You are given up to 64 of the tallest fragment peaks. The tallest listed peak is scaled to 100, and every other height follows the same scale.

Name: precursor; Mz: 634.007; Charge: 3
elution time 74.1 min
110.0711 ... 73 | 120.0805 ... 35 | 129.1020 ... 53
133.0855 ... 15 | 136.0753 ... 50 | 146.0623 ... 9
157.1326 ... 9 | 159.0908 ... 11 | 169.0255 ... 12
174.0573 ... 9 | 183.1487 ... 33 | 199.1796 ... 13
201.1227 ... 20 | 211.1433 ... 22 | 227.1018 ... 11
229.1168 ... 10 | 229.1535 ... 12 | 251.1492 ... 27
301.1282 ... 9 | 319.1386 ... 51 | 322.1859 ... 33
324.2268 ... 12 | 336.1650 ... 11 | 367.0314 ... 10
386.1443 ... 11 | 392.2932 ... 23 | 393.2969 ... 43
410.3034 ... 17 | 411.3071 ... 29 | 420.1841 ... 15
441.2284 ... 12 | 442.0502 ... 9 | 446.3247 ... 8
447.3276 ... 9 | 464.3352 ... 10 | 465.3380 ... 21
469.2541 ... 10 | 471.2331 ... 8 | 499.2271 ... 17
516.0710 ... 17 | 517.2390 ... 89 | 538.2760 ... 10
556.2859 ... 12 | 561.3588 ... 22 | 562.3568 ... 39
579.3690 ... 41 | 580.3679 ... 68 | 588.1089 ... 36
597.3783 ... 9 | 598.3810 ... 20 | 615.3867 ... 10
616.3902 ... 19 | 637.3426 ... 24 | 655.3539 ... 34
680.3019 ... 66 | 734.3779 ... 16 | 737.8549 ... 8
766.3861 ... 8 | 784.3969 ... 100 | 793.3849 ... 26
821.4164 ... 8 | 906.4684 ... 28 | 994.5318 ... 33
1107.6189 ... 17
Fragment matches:
110.0711	Imm-H
120.0805	Imm-F
136.0753	Imm-Y
183.1487	int PL-CO
201.1227	int VE-CO
211.1433	int PL
227.1018	int EP
229.1168	int VE
251.1492	b2
301.1282	y2-H2O
319.1386	y2
322.1859	b3
324.2268	int PLL
336.1650	int PTH
420.1841	y3
441.2284	b8++
469.2541	b4
499.2271	y4-H2O
517.2390	y4
538.2760	b5-H2O
556.2859	b5
637.3426	b6-H2O
655.3539	b6
680.3019	y5
766.3861	b7-H2O
784.3969	b7
793.3849	y6
906.4684	y7
994.5318	b9
1107.6189	b10
Candidates, best first:
1) LHAFSVEPLLIYPTHY, probability 0.99
Modifications: none | Bond coverage: 13 of 15 | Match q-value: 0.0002 | From protein: Procollagen galactosyltransferase 1 (COLGALT1, Q8NBJ5) | Taxon: Homo sapiens | Neutral mass: 1898.999 Da | Order not fixed by the main ion series: L1-H2, H15-Y16

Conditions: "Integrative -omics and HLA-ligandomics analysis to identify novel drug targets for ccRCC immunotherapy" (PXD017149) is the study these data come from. Sampled organism(s): Homo sapiens. Sample conditions: material: tumor tissue; clinical group: clear cell renal cell carcinoma; extract: HLA class II peptides (Tü39 and L243 immunoprecipitation). The peptides were measured without protease digestion. Setup: LTQ Orbitrap, HCD.